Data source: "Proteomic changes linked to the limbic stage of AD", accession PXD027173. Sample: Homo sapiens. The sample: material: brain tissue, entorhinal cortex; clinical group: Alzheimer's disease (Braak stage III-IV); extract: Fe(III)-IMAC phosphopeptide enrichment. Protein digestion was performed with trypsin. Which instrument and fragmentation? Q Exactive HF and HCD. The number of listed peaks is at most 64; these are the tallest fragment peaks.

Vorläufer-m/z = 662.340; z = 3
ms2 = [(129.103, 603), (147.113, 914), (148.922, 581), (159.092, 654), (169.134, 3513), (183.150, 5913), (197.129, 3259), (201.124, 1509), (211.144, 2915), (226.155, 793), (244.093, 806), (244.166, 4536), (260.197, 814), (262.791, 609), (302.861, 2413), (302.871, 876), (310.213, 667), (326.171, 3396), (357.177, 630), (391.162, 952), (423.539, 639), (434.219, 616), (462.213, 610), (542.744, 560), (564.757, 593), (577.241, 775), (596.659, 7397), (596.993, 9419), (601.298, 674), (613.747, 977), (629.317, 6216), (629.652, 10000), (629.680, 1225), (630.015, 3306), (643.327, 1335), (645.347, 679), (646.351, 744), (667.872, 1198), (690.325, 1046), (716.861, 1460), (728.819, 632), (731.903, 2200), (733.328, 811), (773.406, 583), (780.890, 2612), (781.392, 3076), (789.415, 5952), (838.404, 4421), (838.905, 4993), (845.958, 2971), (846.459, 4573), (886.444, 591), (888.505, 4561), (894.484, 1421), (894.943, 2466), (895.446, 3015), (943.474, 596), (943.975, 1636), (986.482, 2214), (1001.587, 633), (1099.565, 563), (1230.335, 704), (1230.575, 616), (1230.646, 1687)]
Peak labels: 629.652 is y(17)+++ 13C | 629.317 is y(17)+++ | 789.415 is y(15)-H3PO4++ | 838.905 is y(15)++ 13C | 846.459 is y(16)-H3PO4++ 13C | 888.505 is y(9)-H3PO4 | 244.166 is y(2) | 838.404 is y(15)++ | 169.134 is a(2) | 326.171 is internal-PLD | 197.129 is b(2) | 781.392 is y(14)++ 13C | 895.446 is y(16)++ 13C | 845.958 is y(16)-H3PO4++ | 780.890 is y(14)++ | 894.943 is y(16)++ | 986.482 is y(9) | 731.903 is y(14)-H3PO4++ | 716.861 is y(12)++ | 894.484 is y(17)-H3PO4++ | 643.327 is y(11)++ | 629.680 is parent-H3PO4+++ | 667.872 is y(12)-H3PO4++ | 391.162 is internal-DGAF | 147.113 is y(1) | 733.328 is y(7) | 244.093 is internal-DGA | 226.155 is y(2)-H2O | 601.298 is internal-PLDGAF | 310.213 is b(3) | 159.092 is imm(W) | 1001.587 is y(10)-H3PO4 | 357.177 is internal-LDGA | 462.213 is internal-GAFW | 129.103 is y(1)-H2O | 943.474 is y(17)++ | 886.444 is b(8) | 1099.565 is y(10)
Sequence: VPLDGAFWIPRPPAGS[Phospho]PK, probability 99%
Elemental formula: C91H138N23O25P; From protein: Interferon-induced transmembrane protein 10 (IFITM10, A6NMD0); Residues: 54-71; Neutral mass: 1983.998 Da; Order not fixed by the main ion series: G5-A6, P10-R11, P12-S16